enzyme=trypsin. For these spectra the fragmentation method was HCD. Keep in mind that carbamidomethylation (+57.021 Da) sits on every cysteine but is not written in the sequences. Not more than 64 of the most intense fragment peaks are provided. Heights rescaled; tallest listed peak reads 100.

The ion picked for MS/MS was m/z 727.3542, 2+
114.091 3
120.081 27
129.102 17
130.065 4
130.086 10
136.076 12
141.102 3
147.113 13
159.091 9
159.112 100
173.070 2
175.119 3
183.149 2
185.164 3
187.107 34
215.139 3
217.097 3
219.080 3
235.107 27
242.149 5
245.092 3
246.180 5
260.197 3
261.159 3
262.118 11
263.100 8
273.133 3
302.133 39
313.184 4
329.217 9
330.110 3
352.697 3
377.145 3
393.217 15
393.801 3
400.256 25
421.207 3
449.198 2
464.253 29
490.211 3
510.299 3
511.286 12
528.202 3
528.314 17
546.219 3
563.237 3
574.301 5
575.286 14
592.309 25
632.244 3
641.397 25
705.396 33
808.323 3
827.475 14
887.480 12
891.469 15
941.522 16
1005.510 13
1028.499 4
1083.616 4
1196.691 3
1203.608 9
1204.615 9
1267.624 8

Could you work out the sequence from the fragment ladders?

Since the precursor at m/z 727.3542 has charge 2+, its neutral mass is 1452.694 Da.

Reading from the C-terminal end, the y series starts at water plus a proton (19.018):
y1 147.113: +128.095 = K
y2 246.180: +99.067 = V
y3 393.217: +147.037 = M(+15.99)
y4 464.253: +71.036 = A
y5 592.309: +128.056 = Q
y6 705.396: +113.087 = L/I
y7 891.469: +186.073 = W
y8 1005.510: +114.041 = N
y10 1267.624: +262.114 = a gap that fits D + F, or V + Y (order open)
Gap between the last y ion and the whole peptide (MH+): 186.08 = a gap that fits W, or A + D, or E + G (order open)

b ions in order from the N-terminus, measured from a proton (1.007):
b2 187.107: +186.100 = a gap that fits S + V (order open)
b3 302.133: +115.026 = D
b4 449.198: +147.065 = F
b5 563.237: +114.039 = N

Combined: <gap 186.100>DFNWLQAM(ox)VK. These steps give only the mass of each gap. L stands for leucine or isoleucine, which have the same mass.

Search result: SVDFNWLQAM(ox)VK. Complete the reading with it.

The gap of 186.100 is SV, calculated 186.100.
Calculated mass 1452.707 Da; observed 1452.694 Da.

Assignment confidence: 0.90
Assigned peaks:
* 159.112 = a2
* 302.133 = b3
* 187.107 = b2
* 705.396 = y6
* 464.253 = y4
* 120.081 = F immonium
* 235.107 = int(DF-CO)
* 592.309 = y5
* 641.397 = y6-CH4SO
* 400.256 = y4-CH4SO
* 528.314 = y5-CH4SO
* 129.102 = y1-H2O
* 941.522 = y8-CH4SO
* 393.217 = y3
* 891.469 = y7
* 827.475 = y7-CH4SO
* 575.286 = y5-NH3
* 147.113 = y1
* 1005.510 = y8
* 262.118 = int(FN)
* 130.086 = y1-NH3
* 1204.615 = y10-CH4SO iso1
* 159.091 = W immonium
* 1203.608 = y10-CH4SO
* 329.217 = y3-CH4SO
* 1267.624 = y10
* 263.100 = int(DF)
* 246.180 = y2
* 242.149 = int(LQ)
* 313.184 = int(LQA)
* 546.219 = b5-NH3
* 219.080 = int(AM(ox))
* 563.237 = b5
* 377.145 = int(DFN)
* 421.207 = a4
* 449.198 = b4